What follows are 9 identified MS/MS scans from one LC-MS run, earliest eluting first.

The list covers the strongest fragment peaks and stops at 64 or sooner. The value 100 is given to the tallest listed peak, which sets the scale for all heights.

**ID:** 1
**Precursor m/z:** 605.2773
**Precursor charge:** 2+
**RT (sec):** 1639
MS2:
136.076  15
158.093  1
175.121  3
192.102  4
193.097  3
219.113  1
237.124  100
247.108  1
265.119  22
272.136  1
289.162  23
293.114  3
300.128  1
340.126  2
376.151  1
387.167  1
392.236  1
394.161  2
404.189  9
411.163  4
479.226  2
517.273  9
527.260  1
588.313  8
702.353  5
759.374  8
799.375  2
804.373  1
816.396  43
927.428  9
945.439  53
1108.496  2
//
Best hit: TYEGGNALDGGR
Estimated confidence: 99%
Mods: none
Error: -1.8 ppm
Protein match: Zinc finger protein 62 homolog (ZFP62, Q8NB50)
Taxon: Homo sapiens
Explained peaks: immonium Y (136.076); y1-NH3+ (158.093); y1+ (175.121); a2+ (237.124); b2-H2O+ (247.108); b2+ (265.119); y3-NH3+ (272.136); y3+ (289.162); int. YE (293.114); int. GGNA (300.128); b3-H2O+ (376.151); y4-NH3+ (387.167); b3+ (394.161); y4+ (404.189); y5+ (517.273); y6+ (588.313); y7+ (702.353); y8+ (759.374); y9-NH3+ (799.375); y9+ (816.396); y10-H2O+ (927.428); y10+ (945.439); y11+ (1108.496)

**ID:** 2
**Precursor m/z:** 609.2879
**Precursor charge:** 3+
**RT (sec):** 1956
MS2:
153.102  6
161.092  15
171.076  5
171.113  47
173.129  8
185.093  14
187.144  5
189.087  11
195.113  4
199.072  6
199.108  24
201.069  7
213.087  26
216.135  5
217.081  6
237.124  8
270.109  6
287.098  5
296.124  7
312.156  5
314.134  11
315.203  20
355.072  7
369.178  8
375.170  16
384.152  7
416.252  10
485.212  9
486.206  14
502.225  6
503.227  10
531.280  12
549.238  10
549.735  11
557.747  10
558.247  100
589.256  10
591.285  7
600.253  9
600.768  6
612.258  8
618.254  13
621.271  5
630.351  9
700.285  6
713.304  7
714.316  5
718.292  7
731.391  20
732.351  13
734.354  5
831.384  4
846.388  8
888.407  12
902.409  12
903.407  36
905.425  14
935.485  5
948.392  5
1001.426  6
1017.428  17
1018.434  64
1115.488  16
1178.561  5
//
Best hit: TSDSKEGGEGFTVDTPAK
Estimated confidence: 90%
Mods: none
Error: +2.3 ppm
Protein match: Biorientation of chromosomes in cell division protein 1-like 1 (BOD1L1, Q8NFC6)
Taxon: Homo sapiens
Explained peaks: a2+ (161.092); b2-H2O+ (171.076); b2+ (189.087); y3+ (315.203); y4+ (416.252); y5+ (531.280); y6+ (630.351); y7+ (731.391); y9+ (935.485); b10+ (948.392); y12+ (1178.561)

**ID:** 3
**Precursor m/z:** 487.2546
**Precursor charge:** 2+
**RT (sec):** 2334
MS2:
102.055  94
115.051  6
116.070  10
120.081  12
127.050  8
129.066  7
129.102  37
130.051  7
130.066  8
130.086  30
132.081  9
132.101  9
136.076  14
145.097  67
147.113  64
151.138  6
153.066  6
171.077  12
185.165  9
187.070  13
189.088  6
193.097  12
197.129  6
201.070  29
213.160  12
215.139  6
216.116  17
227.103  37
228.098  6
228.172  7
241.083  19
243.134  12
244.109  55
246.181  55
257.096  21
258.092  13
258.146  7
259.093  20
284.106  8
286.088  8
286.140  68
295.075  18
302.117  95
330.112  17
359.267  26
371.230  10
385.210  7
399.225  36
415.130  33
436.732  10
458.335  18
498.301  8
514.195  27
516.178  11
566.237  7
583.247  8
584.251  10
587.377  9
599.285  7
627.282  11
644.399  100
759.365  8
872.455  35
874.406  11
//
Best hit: TC[+125.0477]GEVIVK
Estimated confidence: 90%
Protein match: Zinc finger protein 281 (ZNF281, Q9Y2X9)
Taxon: Homo sapiens
Explained peaks: immonium E (102.055); y1-H2O+ (129.102); y1-NH3+ (130.086); y1+ (147.113); y2-H2O+ (228.172); y2+ (246.181); int. GEV (286.140); a2+ (302.117); b2+ (330.112); y3+ (359.267); int. GEVI (399.225); int. C[+125.0477]GE (415.130); y7++ (436.732); y4+ (458.335); int. C[+125.0477]GEV (514.195); b4+ (516.178); y5+ (587.377); y6+ (644.399); y7+ (872.455)

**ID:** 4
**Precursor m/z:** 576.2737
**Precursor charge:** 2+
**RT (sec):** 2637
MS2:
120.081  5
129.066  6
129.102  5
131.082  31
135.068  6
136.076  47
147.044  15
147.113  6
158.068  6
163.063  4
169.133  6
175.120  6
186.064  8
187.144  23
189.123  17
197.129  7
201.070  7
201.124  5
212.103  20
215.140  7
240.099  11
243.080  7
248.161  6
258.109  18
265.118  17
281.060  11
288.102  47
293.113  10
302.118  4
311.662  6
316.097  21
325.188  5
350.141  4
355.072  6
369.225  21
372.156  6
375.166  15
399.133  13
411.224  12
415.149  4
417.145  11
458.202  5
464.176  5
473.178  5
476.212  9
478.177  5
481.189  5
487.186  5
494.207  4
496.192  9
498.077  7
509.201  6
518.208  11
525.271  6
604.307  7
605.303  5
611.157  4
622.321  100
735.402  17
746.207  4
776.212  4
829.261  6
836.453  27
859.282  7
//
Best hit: SC[+125.0477]TLPNYTK
Estimated confidence: 90%
Protein match: Structural maintenance of chromosomes flexible hinge domain-containing protein 1 (SMCHD1, A6NHR9)
Taxon: Homo sapiens
Explained peaks: y1-H2O+ (129.102); immonium Y (136.076); y1+ (147.113); int. TL-CO (187.144); int. TL-H2O (197.129); int. PN (212.103); int. TL (215.140); y2+ (248.161); int. YT (265.118); a2+ (288.102); y5++ (311.662); b2+ (316.097); int. LPN (325.188); int. PNY (375.166); b3-H2O+ (399.133); y3+ (411.224); b3+ (417.145); int. PNYT (476.212); y4+ (525.271); y5-H2O+ (604.307); y5+ (622.321); y6+ (735.402); y7+ (836.453)

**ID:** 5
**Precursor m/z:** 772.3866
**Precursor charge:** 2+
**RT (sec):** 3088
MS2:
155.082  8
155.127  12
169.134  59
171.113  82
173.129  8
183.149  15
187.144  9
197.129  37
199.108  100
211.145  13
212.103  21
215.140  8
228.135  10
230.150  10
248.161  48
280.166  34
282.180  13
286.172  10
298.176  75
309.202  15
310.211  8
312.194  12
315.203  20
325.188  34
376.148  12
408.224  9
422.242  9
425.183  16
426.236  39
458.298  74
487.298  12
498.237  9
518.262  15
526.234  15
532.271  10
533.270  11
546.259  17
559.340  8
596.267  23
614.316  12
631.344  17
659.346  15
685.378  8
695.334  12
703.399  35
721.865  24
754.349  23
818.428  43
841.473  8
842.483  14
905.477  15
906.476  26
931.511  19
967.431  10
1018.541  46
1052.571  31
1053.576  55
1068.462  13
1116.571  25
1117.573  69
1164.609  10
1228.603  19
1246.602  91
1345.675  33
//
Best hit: TPVC[+125.0477]SIDGSTPITK
Estimated confidence: 90%
Protein match: Reticulon-3 (RTN3, O95197)
Taxon: Homo sapiens
Explained peaks: int. PV-CO (169.134); a2+ (171.113); int. PI-CO (183.149); int. IT-CO (187.144); int. PV (197.129); b2+ (199.108); int. PI (211.145); int. IT (215.140); y2-H2O+ (230.150); y2+ (248.161); b3-H2O+ (280.166); b3+ (298.176); int. TPI (312.194); int. PVC[+125.0477] (425.183); y4+ (458.298); a4+ (498.237); b4+ (526.234); y5+ (559.340); y7+ (703.399); y13++ (721.865); y8+ (818.428); y9+ (931.511); y10+ (1018.541); b10-H2O+ (1068.462); y11+ (1246.602); y12+ (1345.675)

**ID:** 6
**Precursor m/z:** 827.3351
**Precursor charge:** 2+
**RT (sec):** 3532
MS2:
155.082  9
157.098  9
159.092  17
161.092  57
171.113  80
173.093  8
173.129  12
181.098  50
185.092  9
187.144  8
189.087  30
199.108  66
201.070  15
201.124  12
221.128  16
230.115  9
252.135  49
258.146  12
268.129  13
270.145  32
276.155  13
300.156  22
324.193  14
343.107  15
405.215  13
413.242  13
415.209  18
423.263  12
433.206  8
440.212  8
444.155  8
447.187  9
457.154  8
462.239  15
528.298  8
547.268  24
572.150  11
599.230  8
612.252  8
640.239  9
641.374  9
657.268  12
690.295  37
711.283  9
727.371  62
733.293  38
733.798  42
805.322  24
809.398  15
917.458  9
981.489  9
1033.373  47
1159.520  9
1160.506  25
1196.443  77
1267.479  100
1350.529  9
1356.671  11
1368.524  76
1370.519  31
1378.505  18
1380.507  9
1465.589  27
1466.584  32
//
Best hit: TSPTAYC[+125.0477]DC[+125.0477]WEK
Estimated confidence: 90%
Protein match: E3 ubiquitin-protein ligase UBR5 (UBR5, O95071)
Taxon: Homo sapiens
Explained peaks: int. TA-H2O (155.082); int. SP-CO (157.098); immonium W (159.092); a2+ (161.092); int. PT-CO (171.113); int. TA (173.093); int. PT-H2O (181.098); int. SP (185.092); b2+ (189.087); int. PT (199.108); int. PTA-H2O (252.135); a3+ (258.146); b3-H2O+ (268.129); int. PTA (270.145); y2+ (276.155); int. PTAY (433.206); b5-H2O+ (440.212); y3+ (462.239); int. C[+125.0477]DC[+125.0477] (572.150); y4+ (690.295); y10++ (733.293); y10++ iso1 (733.798); y5+ (805.322); y6+ (1033.373); y7+ (1196.443); y8+ (1267.479); y9-H2O+ (1350.529); y9+ (1368.524); b10+ (1378.505); y10+ (1465.589); y10+ iso1 (1466.584)

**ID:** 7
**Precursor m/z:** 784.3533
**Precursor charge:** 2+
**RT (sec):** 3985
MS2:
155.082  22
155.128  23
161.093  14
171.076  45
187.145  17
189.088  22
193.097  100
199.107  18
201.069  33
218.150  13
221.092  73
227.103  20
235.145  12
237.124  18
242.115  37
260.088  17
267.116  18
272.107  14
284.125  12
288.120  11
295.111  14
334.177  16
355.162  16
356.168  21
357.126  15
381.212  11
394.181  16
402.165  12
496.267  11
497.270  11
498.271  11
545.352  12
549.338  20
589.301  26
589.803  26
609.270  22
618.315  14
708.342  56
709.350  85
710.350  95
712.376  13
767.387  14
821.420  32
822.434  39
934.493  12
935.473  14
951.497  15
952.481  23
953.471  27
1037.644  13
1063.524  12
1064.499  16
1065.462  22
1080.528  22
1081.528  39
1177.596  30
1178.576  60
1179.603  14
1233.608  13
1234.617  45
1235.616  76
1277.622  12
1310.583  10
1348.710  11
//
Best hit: STAC[+125.0477]QMLVC[+125.0477]YAK
Estimated confidence: 90%
Protein match: Importin-5 (IPO5, O00410)
Taxon: Homo sapiens
Explained peaks: a2+ (161.093); b2-H2O+ (171.076); b2+ (189.088); y2+ (218.150); b3-H2O+ (242.115); y3+ (381.212); y4+ (609.270); y5+ (708.342); y6+ (821.420); y7+ (952.481); y8+ (1080.528)

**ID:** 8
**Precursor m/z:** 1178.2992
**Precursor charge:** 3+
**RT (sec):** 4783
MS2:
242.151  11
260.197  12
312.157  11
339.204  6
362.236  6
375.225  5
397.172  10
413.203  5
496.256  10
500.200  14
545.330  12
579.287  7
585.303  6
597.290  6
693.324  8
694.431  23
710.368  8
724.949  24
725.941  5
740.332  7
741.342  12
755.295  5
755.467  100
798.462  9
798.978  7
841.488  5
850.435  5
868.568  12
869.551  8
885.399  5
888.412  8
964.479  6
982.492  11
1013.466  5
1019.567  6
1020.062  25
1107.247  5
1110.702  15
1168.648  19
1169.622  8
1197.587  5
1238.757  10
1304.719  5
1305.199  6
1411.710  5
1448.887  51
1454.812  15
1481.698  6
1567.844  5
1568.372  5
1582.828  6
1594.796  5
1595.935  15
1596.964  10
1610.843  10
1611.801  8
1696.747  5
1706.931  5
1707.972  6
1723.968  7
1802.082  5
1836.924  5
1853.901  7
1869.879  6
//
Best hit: NTPSPDVTLGTNPGTEDIQFPIQK(gg)IPLGLDLK
Estimated confidence: 90%
Mods: a diglycine remnant of ubiquitin on K24
Error: +8.4 ppm
Protein match: SURP and G-patch domain-containing protein 2 (SUGP2, Q8IX01)
Taxon: Homo sapiens
Explained peaks: int. IQ (242.151); y2+ (260.197); int. PDV (312.157); int. PIQ (339.204); y3+ (375.225); int. PSPD (397.172); int. PDVT (413.203); int. PGTED (500.200); y5+ (545.330); int. PSPDVT (597.290); b7-H2O+ (693.324); int. PIQK(gg)I (694.431); y12++ (724.949); y7+ (755.467); b10-H2O+ (964.479); b10+ (982.492); y9+ (1110.702); y20++ (1168.648); b12+ (1197.587); y10+ (1238.757); y23++ (1304.719); y12+ (1448.887); y13+ (1595.935); y29++ (1610.843); b17+ (1696.747)

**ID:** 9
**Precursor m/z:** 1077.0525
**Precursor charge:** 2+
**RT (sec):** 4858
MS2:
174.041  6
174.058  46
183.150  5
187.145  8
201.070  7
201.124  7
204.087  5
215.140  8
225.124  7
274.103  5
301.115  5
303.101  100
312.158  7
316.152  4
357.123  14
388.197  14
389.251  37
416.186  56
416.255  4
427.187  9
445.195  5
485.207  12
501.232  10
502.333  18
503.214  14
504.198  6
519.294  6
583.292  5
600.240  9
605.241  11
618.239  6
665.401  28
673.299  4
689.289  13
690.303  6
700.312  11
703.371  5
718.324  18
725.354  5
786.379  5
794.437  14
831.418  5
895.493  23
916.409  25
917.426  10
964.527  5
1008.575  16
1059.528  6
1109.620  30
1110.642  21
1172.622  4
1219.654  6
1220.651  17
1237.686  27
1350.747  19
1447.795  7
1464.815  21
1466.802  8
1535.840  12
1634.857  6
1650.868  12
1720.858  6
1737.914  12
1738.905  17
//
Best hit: (ac)-MELSDANLQTLTEYLK(gg)K
Estimated confidence: 90%
Mods: acetylation on the N-terminus and a diglycine remnant of ubiquitin on K16
Error: +8.5 ppm
Protein match: Exportin-2 (CSE1L, P55060)
Taxon: Homo sapiens
Explained peaks: b1+ (174.058); int. TL-CO (187.145); int. LS (201.124); int. TL (215.140); int. SDA (274.103); int. DAN (301.115); b2+ (303.101); int. LSD (316.152); a3+ (388.197); y2+ (389.251); b3+ (416.186); int. ELSD (445.195); b4-H2O+ (485.207); y3+ (502.333); b4+ (503.214); int. YLK(gg) (519.294); b5-H2O+ (600.240); b5+ (618.239); y4+ (665.401); b6+ (689.289); y5+ (794.437); y6+ (895.493); b8+ (916.409); y7+ (1008.575); y8+ (1109.620); y9-H2O+ (1219.654); y9-NH3+ (1220.651); y9+ (1237.686); y10+ (1350.747); y11-NH3+ (1447.795); y11+ (1464.815); y12+ (1535.840); y13+ (1650.868); y14-NH3+ (1720.858); y14+ (1737.914); y14+ iso1 (1738.905)

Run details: Sample organism: Homo sapiens. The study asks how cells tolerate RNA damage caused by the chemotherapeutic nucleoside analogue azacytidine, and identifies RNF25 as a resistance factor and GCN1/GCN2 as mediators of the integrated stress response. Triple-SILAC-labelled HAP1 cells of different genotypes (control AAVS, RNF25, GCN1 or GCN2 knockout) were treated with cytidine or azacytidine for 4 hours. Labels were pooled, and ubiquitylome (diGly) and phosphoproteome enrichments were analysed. The sample: strain: HAP1; material: cells; dose: 5 µM; time: 4 hours; extract: diGly (ubiquitin remnant) peptide enrichment. The digest was prepared with trypsin. Acquisition: HCD on Q Exactive Plus.